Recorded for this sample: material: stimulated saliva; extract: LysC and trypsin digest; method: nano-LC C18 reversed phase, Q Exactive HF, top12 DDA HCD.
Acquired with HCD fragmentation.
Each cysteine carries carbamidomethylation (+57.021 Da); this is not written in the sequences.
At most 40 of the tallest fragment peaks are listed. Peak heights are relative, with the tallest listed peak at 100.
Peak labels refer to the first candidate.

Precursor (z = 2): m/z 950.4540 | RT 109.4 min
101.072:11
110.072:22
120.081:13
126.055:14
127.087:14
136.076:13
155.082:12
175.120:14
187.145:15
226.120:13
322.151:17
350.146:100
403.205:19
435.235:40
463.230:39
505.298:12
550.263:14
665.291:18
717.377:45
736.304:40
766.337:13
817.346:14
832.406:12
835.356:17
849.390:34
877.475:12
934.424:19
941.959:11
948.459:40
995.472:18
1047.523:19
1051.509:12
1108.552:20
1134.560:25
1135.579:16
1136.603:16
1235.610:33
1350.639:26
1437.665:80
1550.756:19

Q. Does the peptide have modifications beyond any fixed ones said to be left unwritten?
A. Yes: cyclisation to pyroglutamate on the N-terminus.

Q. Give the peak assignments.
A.
m/z 175.120: y1
m/z 403.205: y3
m/z 736.304: y6
m/z 849.390: y7
m/z 948.459: y8
m/z 1047.523: y9
m/z 1134.560: y10
m/z 1235.610: y11
m/z 1350.639: y12
m/z 1437.665: y13
m/z 1550.756: y14
m/z 350.146: b3
m/z 463.230: b4
m/z 550.263: b5
m/z 665.291: b6
m/z 766.337: b7
m/z 1051.509: b10
m/z 835.356: b8-H2O
m/z 934.424: b9-H2O
m/z 322.151: a3
m/z 435.235: a4
m/z 101.072: imm(Q)
m/z 110.072: imm(H)

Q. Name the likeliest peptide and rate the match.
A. (pyro)-QTHISDTSVVLSMDNNR, 0.99

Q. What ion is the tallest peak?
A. The peak at m/z 350.146 belongs to b3, i.e. the first 3 residues (QTH), charge 1+.

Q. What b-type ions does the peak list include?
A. b3, b4, b5, b6, b7 and b10.

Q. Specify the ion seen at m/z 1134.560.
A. m/z 1134.560 represents y10, namely the last 10 residues (SVVLSMDNNR), charge 1+.